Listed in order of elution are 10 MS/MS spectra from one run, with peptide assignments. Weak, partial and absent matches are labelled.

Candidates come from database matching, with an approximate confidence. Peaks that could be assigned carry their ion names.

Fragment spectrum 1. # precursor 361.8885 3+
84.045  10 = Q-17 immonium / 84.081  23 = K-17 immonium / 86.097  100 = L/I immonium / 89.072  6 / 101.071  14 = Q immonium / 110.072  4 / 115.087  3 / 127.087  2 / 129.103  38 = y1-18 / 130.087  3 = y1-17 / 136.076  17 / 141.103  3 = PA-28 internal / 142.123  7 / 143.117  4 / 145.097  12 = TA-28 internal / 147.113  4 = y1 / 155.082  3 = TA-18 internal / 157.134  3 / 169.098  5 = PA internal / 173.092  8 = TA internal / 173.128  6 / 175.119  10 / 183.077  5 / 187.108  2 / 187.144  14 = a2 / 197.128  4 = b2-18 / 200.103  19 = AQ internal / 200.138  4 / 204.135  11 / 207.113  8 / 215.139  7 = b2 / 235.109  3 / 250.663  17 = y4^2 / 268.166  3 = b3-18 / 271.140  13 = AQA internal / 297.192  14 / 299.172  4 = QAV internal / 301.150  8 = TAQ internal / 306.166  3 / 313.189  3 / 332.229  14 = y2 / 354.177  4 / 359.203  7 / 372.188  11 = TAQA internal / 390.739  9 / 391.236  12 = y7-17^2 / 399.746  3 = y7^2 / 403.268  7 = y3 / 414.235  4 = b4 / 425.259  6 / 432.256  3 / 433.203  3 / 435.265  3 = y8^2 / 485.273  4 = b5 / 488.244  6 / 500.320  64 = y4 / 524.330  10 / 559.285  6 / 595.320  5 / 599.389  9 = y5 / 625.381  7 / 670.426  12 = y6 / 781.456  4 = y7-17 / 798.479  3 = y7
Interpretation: ITAQAVPAK(+57.02)K, 0.75

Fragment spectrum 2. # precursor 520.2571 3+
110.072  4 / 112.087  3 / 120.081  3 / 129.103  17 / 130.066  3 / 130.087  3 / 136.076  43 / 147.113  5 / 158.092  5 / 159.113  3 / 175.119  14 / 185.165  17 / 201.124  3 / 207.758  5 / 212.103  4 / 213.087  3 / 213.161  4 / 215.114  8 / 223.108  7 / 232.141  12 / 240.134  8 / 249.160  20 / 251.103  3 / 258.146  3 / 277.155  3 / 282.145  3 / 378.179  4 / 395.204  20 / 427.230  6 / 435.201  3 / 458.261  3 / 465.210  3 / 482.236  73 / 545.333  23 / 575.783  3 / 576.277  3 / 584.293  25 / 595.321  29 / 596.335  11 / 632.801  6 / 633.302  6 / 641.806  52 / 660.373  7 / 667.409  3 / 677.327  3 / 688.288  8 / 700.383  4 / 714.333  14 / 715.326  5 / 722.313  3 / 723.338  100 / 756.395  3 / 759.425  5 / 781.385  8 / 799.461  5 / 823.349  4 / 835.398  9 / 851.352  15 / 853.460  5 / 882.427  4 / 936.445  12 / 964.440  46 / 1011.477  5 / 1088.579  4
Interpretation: no confident match

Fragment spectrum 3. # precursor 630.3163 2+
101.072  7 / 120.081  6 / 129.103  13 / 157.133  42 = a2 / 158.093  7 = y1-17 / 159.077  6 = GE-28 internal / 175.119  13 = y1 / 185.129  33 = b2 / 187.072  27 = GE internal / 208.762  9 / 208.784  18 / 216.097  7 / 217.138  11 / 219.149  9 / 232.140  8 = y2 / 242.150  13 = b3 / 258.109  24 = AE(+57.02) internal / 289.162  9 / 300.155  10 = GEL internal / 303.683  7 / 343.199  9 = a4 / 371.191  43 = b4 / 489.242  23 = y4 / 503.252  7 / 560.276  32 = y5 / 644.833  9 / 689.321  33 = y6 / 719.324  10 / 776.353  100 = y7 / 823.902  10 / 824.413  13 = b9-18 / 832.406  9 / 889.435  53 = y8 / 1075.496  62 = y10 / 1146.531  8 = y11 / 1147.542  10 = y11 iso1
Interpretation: LAGELSEAAE(+57.02)GR, 0.70

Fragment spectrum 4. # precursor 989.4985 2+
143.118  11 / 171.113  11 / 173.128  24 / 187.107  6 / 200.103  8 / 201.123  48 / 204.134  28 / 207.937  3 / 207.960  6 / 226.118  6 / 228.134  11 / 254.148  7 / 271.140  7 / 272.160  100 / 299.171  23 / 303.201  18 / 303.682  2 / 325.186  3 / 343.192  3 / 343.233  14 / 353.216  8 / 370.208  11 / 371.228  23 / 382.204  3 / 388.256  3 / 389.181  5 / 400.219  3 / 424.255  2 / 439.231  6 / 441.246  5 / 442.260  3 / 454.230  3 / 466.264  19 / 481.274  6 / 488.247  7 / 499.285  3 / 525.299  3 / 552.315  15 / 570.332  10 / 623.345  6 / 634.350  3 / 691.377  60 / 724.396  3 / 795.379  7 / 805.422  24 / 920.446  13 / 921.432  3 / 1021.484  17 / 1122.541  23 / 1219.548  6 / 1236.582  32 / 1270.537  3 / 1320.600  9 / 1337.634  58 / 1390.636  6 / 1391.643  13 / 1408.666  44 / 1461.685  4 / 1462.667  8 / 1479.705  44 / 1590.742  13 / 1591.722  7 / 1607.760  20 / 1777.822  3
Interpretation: no peptide assigned

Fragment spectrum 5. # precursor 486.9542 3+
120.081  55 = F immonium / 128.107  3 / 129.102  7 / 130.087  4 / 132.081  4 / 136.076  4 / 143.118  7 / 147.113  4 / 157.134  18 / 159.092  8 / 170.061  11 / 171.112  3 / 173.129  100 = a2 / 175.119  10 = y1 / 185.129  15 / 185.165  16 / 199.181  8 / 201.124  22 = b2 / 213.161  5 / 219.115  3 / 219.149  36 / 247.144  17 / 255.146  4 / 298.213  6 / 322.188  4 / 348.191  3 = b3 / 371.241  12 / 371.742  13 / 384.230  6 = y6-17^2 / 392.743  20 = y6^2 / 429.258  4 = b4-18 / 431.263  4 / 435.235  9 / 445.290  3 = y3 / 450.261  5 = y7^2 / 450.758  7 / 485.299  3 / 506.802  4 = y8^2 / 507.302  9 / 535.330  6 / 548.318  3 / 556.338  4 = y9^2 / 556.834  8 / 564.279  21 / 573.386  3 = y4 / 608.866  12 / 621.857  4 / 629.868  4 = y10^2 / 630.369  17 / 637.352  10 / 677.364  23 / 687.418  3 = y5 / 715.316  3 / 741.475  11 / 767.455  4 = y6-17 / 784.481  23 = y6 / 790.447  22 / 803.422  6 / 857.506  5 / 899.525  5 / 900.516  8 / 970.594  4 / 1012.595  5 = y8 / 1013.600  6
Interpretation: SLFVIDPNKK(+43.01)VR, 0.80; or SLFVIDPNK(+43.01)KVR, 0.05
The site of the modification is ambiguous.

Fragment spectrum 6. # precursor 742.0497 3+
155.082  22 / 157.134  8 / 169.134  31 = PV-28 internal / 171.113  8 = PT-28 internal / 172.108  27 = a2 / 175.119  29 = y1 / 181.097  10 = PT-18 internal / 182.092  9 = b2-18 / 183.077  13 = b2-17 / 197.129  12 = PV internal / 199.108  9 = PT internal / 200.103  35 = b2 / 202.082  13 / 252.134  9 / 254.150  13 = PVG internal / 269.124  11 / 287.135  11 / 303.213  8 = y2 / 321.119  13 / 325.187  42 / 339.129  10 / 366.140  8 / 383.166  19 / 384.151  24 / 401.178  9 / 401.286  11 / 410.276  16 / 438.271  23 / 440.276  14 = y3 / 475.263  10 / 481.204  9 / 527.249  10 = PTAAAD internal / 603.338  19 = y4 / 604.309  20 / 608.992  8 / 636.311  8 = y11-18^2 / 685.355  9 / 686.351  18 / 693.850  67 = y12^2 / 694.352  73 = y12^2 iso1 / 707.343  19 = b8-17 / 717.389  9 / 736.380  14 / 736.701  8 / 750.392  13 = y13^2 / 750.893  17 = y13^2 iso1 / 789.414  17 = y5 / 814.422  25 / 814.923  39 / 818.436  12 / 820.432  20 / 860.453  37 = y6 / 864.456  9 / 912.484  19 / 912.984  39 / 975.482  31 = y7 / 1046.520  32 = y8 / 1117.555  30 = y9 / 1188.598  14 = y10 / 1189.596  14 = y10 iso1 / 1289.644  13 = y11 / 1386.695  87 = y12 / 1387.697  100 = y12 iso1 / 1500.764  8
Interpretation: QAGN(+0.98)PVGVLPTAAADAWYHKR via the M+1 peak, 0.90

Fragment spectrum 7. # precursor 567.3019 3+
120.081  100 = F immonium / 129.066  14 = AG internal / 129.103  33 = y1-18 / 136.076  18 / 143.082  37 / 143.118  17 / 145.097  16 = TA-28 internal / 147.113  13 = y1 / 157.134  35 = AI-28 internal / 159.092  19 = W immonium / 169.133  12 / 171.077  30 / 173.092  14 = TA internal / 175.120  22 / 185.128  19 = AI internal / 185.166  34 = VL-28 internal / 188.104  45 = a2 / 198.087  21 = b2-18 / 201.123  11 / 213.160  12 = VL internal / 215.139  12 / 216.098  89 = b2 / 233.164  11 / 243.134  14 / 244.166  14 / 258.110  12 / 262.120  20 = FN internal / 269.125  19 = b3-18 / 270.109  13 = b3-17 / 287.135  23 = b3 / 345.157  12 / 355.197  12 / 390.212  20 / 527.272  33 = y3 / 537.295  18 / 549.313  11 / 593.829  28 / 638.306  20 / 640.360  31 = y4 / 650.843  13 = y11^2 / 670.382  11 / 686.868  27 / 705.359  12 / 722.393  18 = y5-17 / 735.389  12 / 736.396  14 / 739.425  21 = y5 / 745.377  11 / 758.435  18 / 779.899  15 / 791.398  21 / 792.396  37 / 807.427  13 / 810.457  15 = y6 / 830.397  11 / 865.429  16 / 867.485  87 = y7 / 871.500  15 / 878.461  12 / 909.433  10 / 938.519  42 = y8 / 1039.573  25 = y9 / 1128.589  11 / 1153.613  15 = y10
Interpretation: NTAIFNTAGAVLH(+57.02)WK, 0.50

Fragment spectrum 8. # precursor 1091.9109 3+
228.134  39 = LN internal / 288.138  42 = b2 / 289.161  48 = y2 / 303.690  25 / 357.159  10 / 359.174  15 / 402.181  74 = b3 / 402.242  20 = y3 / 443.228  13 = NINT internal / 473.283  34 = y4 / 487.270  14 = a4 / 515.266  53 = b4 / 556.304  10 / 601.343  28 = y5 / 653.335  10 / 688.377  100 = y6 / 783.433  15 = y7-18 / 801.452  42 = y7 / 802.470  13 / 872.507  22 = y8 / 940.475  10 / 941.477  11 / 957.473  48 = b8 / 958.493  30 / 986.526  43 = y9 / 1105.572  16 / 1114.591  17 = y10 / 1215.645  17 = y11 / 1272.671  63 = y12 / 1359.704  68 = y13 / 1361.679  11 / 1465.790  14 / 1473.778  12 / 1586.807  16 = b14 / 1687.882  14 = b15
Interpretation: (+43.01)-MLNINTNILSLSTQTNLSGTQNALSQAINR, 0.85

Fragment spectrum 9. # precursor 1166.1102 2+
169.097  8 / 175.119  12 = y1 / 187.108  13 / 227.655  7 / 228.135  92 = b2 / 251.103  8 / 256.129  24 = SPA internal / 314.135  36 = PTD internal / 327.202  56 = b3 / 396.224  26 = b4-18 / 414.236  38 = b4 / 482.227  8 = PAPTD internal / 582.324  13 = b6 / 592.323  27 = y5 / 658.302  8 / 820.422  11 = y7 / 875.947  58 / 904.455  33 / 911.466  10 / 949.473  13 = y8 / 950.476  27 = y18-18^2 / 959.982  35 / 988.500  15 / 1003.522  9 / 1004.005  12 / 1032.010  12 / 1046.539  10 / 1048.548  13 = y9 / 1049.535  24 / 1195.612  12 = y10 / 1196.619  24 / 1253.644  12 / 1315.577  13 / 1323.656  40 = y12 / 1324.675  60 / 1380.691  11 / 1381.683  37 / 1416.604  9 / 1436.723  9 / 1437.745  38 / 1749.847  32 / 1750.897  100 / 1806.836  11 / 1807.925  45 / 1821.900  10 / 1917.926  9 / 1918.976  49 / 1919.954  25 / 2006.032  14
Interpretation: (+57.02)-LGVSPAPTDLGAFVEEVAQFAR, 0.75

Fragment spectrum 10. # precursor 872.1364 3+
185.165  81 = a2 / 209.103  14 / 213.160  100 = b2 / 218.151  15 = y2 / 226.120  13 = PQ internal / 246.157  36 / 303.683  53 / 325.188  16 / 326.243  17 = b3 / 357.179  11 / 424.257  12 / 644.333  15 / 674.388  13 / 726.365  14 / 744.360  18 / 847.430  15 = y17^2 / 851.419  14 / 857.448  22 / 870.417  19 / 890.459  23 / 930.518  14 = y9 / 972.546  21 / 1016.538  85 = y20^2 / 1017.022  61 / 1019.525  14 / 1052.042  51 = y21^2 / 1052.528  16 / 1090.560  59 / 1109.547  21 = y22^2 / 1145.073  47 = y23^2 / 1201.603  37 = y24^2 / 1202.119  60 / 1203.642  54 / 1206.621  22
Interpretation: VLLADAPQLAAGLAENVEATALNIAK, carrying a potassium ion in place of a proton (+37.956 Da) at an undetermined site, 0.40

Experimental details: Organism: Burkholderia sp. H5.7(2011). The sample: strain: SRS-46; genome: SAMN08567954; material: cells; treatment: untreated (no uranium); dose: 0 µM uranium; time: 1 day; medium: 4 M medium with 0.04% yeast extract. The protein sample was treated with trypsin for digestion. Acquired on Q Exactive.